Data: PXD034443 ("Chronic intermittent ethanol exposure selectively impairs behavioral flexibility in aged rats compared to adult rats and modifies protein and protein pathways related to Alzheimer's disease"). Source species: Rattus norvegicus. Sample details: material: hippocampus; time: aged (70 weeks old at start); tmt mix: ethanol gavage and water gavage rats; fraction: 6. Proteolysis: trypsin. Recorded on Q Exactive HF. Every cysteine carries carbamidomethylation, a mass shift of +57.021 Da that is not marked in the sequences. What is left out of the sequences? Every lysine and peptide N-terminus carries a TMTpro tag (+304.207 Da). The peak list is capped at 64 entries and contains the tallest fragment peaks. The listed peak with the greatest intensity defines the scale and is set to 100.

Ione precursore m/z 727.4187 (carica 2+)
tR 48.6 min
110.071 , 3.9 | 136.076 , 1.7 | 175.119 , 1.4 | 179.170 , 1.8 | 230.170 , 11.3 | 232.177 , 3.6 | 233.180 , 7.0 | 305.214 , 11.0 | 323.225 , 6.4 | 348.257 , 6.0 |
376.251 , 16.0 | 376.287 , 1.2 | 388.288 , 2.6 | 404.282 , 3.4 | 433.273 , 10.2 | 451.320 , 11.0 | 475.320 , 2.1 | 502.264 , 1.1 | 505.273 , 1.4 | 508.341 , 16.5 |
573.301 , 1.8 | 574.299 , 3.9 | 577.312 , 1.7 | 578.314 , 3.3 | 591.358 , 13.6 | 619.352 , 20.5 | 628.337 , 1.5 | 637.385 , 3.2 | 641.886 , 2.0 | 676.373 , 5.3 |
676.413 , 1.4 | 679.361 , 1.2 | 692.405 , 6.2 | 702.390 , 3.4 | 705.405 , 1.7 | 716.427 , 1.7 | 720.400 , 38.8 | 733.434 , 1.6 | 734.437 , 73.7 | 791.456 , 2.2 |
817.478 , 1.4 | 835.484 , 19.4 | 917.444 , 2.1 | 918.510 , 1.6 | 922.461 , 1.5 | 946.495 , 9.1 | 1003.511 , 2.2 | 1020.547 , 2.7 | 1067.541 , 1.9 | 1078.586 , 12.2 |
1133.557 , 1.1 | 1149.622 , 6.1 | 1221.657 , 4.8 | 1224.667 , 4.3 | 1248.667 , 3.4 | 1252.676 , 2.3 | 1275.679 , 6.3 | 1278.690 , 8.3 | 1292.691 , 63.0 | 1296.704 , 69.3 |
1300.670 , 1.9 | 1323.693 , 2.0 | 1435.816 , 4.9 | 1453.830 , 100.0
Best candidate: AGWTPEGK
Assignment confidence: high, 99%
Modifications: only the fixed ones
Chemical formula: C54[13C]14H106N12[15N]4O18
Calculated mass: 1452.8222 Da
Explained intensity: 59%
Source protein: dipeptidyl-peptidase IV (Dpp8, A6J5D8)
Residues: 375-382
Species: Rattus norvegicus
Neutral mass: 1452.823 Da
Order not fixed by the main ion series: none
Interpreted peaks: {"y1": 451.320, "y2": 508.341, "y3": 637.385, "y4": 734.437, "y5": 835.484, "y7": 1078.586, "b1": 376.251, "b2": 433.273, "b3": 619.352, "b4": 720.400, "b6": 946.495, "b7": 1003.511, "y4-H2O": 716.427, "y5-H2O": 817.478, "b4-H2O": 702.390, "a1": 348.257, "a3": 591.358, "a4": 692.405, "prec": 1453.830, "intact tag": 305.214}